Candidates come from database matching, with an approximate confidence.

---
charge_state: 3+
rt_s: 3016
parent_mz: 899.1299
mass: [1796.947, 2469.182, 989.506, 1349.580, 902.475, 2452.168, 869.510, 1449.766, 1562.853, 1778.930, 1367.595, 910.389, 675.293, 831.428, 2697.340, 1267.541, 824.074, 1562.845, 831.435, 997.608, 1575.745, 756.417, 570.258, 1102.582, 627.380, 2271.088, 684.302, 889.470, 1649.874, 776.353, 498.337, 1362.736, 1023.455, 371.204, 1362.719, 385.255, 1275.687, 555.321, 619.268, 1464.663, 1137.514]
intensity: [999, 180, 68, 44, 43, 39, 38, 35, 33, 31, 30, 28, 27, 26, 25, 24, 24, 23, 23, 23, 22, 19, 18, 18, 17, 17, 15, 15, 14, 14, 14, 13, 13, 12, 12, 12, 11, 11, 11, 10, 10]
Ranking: {"LIPTASHTDAEINETLSAFEAIHSK": "90%"}
PTMs: none | Formula: C118H187N31O41 | Precursor mass error: +6.6 ppm | Bonds covered: 8 of 24 | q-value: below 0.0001 | Order not fixed by the main ion series: P3-T4, A5-T15, F19-E20, A21-I22, H23-K25
Ion assignments: 371.20 is y3+ +HSK, 555.32 is y5+ +AI, 831.44 is y7+ +FE, 902.48 is y8+ +A, 989.51 is y9+ +S, 1102.58 is y10+ +L, 2271.09 is y21+, 2469.18 is y23+ +PT, 2452.17 is y23-NH3+, 1575.75 is b15-H2O+

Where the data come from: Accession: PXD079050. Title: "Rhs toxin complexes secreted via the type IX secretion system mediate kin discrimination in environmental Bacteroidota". The sample under study is from Chryseobacterium nematophagum. Sample conditions: material: culture supernatant (secreted proteins); time: overnight culture; extract: TCA precipitation. Proteins were proteolysed with trypsin. Instrument of acquisition: timsTOF HT.